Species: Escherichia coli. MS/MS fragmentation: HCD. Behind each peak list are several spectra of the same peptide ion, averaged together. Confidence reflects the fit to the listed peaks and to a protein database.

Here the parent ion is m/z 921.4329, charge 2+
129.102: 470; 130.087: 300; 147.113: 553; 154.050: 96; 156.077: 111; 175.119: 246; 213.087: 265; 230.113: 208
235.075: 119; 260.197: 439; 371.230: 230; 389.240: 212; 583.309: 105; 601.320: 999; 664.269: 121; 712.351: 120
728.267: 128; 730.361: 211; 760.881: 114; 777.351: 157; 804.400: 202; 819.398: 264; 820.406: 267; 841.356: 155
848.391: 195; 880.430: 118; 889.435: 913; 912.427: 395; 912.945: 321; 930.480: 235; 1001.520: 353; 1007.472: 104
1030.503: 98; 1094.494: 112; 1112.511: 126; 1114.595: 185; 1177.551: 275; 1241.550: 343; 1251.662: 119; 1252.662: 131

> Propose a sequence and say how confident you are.
SM[+15.9949]SGPDHLASIEPDELK
Match probability: 99%
Close rivals: none

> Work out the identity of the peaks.
| m/z | ion |
|---|---|
| 129.102 | y1-H2O+ |
| 130.087 | y1-NH3+ |
| 147.113 | y1+ |
| 213.087 | internal-PD |
| 235.075 | b2+ |
| 260.197 | y2+ |
| 371.230 | y3-H2O+ |
| 389.240 | y3+ |
| 583.309 | y5-H2O+ |
| 601.320 | y5+ |
| 664.269 | b7-CH4SO+ |
| 712.351 | y6-H2O+ |
| 728.267 | b7+ |
| 730.361 | y6+ |
| 760.881 | y14++ |
| 777.351 | b8-CH4SO+ |
| 804.400 | y15++ |
| 841.356 | b8+ |
| 848.391 | b9-CH4SO+ |
| 889.435 | p-CH4SO++ |
| 912.427 | p-H2O++ |
| 912.945 | p-H2O++ M+1 |
| 930.480 | y8+ |
| 1001.520 | y9+ |
| 1094.494 | b11-H2O+ |
| 1112.511 | b11+ |
| 1114.595 | y10+ |
| 1177.551 | b12-CH4SO+ |
| 1241.550 | b12+ |
| 1251.662 | y11+ |
| 1252.662 | y11+ M+1 |